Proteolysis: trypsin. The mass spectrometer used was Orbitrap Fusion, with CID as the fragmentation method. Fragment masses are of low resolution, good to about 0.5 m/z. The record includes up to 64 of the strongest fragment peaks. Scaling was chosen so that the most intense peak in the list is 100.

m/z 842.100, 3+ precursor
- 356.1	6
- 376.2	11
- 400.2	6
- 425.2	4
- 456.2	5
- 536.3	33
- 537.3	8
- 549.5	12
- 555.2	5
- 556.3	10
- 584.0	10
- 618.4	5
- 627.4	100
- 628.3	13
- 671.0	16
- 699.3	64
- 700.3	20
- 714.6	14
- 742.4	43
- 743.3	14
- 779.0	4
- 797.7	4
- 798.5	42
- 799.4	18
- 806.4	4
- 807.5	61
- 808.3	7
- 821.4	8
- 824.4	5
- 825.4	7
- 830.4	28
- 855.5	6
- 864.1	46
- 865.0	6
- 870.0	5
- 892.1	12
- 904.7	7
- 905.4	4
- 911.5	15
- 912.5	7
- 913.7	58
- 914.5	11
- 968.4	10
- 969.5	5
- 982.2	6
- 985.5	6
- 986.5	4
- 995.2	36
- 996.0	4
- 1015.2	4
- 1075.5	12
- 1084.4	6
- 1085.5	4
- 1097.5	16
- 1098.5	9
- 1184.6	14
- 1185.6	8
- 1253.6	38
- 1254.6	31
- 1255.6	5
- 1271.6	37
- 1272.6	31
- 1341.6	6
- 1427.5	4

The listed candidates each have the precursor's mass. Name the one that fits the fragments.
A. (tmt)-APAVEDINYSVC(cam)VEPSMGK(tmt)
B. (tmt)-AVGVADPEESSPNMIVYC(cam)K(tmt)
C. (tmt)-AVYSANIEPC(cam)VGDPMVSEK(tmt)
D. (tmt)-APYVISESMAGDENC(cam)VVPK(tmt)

(B)
b and y ions that find a matching peak: 4 for A, 21 for B, 2 for C and 2 for D.

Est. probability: 99%
Peak identities:
mz,ion
627.4,b5
699.3,y3
807.5,b14++
913.7,b16++
864.1,b15++
742.4,b6
798.5,y4
1253.6,y8
1271.6,b11
995.2,b17++
536.3,y2
1254.6,y8 M+1
1272.6,b11 M+1
700.3,y3 M+1
799.4,y4 M+1
1097.5,b9
671.0,y9++
911.5,y5
743.3,b6 M+1
1184.6,b10
714.6,y10++
628.3,b5 M+1
892.1,y13++
549.5,b9++
376.2,y1
556.3,b4
584.0,b10-H2O++
968.4,b8
1098.5,b9 M+1
1185.6,b10 M+1
821.4,b7-H2O
537.3,y2 M+1
912.5,y5 M+1
400.2,b2
969.5,b8 M+1
456.2,y5++
779.0,y11++